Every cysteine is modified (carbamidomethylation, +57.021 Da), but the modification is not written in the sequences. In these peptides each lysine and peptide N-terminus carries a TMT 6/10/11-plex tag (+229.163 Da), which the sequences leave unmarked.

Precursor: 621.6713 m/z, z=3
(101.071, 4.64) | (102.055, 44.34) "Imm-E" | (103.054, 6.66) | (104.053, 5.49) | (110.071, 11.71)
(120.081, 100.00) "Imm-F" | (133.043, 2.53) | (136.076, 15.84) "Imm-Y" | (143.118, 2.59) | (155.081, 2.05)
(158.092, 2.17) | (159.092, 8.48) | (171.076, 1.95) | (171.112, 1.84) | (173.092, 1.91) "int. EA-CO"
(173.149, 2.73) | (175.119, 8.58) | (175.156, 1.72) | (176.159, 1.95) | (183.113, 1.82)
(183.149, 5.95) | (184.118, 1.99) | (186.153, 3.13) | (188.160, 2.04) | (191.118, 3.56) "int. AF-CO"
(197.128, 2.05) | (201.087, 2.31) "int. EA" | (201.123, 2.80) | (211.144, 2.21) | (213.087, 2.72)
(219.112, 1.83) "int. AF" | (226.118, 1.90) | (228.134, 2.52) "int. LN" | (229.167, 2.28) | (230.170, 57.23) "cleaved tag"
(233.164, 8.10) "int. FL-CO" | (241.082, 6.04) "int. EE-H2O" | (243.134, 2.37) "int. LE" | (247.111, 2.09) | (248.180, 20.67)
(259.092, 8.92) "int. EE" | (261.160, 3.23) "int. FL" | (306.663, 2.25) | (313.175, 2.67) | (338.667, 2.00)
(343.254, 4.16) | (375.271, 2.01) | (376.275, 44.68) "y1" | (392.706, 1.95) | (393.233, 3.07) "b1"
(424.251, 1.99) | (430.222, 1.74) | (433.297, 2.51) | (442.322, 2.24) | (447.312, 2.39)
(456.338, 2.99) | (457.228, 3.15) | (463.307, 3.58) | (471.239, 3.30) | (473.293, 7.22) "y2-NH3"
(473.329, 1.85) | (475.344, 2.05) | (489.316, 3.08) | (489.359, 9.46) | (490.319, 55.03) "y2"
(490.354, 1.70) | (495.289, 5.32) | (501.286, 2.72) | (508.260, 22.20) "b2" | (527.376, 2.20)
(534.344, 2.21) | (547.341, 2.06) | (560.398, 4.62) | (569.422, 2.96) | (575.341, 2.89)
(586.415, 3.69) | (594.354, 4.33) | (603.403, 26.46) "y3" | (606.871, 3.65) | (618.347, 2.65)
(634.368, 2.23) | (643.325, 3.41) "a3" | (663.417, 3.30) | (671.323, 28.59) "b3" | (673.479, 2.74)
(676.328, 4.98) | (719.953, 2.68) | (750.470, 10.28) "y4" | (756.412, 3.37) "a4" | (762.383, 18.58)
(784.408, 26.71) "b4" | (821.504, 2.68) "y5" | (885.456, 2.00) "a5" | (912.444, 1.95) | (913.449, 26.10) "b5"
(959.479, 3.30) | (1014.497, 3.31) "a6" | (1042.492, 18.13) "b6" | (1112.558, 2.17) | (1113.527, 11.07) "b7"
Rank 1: YDYLEEAFLNK 0.99
PTMs: only the fixed ones; Theoretical neutral mass: 1861.9868 Da; Mass error: +2.8 ppm; Share of listed intensity explained: 68%; Backbone bonds with an ion: 10 of 10; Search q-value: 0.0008; Measured neutral mass: 1861.992 Da; Stretches of unproven order: none

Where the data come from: Peptides were produced with trypsin as the protease. Instrument: Q Exactive; fragmentation: HCD.